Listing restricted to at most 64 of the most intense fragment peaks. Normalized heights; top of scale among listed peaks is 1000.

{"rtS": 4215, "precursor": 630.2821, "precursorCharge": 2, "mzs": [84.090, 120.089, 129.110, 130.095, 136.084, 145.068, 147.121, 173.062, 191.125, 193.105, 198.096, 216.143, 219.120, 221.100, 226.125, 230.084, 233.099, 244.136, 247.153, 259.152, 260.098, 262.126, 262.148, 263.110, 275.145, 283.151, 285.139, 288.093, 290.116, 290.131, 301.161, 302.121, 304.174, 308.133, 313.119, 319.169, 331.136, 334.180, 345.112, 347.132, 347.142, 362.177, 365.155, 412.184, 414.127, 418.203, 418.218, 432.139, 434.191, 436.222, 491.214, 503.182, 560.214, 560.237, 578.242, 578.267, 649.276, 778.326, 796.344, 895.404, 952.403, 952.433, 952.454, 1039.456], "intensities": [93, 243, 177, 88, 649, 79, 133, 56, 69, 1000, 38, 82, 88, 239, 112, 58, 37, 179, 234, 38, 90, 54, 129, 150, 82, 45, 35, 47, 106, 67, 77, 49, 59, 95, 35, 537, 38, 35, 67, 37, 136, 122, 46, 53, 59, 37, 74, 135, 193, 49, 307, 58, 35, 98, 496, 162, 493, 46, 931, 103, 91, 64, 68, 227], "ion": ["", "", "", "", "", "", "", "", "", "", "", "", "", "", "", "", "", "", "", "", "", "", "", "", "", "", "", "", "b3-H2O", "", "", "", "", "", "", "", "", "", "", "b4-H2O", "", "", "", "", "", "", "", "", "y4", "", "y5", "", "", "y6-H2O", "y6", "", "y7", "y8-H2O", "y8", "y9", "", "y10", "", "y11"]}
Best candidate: GYSGVFASGDGDK - firm
Modified residues: none
Bonds covered: 8 of 12
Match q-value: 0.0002
Source protein: Aliphatic amidase (amiE, O25067)
Observed mass: 1258.550 Da
Stretches of unproven order: G1-Y2, D10-K13

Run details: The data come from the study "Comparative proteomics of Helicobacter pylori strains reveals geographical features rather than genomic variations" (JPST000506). The sample: organism: Helicobacter pylori. Cleavage enzyme: trypsin.